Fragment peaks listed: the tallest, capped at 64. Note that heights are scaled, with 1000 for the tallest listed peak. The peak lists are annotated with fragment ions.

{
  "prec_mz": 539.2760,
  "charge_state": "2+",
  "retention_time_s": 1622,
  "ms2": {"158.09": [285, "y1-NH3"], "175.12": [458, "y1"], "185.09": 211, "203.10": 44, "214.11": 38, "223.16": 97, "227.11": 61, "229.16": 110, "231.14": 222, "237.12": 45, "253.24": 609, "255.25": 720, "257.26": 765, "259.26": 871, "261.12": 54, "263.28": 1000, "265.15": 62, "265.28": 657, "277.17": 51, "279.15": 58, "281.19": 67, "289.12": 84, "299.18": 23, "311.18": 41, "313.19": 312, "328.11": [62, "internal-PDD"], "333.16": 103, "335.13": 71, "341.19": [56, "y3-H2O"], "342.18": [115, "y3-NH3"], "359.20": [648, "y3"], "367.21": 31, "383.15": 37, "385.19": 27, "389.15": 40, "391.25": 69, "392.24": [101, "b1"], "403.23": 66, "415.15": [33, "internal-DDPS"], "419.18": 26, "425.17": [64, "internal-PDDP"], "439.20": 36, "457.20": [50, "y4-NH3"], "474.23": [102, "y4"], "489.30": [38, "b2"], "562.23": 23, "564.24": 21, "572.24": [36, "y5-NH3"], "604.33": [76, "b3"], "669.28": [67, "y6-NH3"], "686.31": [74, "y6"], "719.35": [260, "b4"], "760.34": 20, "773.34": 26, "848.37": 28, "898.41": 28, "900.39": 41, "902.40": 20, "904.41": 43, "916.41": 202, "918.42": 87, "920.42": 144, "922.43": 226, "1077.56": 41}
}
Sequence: (tmtpro)-SPDDPSR - 98%
PTMs: a TMTpro tag on the N-terminus
Calculated monoisotopic mass: 1076.5423 Da
Matched intensity: 25%
Bonds covered: 5 of 6
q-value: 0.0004
Residues the ladder does not order: P5-S6

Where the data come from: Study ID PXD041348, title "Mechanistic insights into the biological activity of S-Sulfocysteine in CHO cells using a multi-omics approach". Sample origin: Cricetulus griseus. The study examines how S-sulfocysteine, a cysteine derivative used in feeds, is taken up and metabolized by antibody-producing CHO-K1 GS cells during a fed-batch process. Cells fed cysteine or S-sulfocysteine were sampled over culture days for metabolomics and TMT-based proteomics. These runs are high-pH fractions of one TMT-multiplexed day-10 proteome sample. Sample details: run type: fraction series; strain: CHO-K1 GS; material: cells; extract: tryptic peptides, high pH reversed-phase fraction; fraction: fraction 1. For digestion, trypsin was used. Instrument: timsTOF Pro.